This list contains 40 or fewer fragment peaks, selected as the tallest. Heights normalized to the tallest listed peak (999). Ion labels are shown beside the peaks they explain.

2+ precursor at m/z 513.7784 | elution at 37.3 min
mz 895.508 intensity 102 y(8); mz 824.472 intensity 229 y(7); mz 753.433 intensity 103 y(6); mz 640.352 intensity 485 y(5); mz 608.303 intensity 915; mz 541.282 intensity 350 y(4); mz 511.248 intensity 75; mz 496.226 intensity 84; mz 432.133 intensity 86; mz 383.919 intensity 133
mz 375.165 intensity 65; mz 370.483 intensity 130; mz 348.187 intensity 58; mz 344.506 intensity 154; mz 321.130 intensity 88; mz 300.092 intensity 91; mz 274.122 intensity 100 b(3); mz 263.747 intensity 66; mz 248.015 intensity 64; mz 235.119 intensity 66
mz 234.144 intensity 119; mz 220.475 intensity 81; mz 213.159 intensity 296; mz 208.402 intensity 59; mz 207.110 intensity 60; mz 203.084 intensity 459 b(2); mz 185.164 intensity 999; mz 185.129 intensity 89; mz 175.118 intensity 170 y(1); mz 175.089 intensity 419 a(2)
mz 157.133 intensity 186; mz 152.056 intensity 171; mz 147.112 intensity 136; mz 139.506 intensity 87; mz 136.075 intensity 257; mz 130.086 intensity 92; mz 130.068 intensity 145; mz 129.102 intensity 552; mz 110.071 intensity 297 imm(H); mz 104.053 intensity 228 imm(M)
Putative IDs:
1. MAAIVTQHR (confidence 99%)
Monoisotopic mass: 1025.5440 Da; Explained intensity: 35%; Bonds covered: 6 of 8; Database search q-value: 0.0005; Precursor neutral mass: 1025.542 Da; Peptide ends: one end was not made by the enzyme; Residues whose order the peaks leave open: T6-H8

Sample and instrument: Conditions of this sample: material: cell-free expression reaction (PURE system); time: 16 h at 37 °C; extract: tryptic digest. Proteins were subjected to digestion with trypsin. Data acquired on Q Exactive.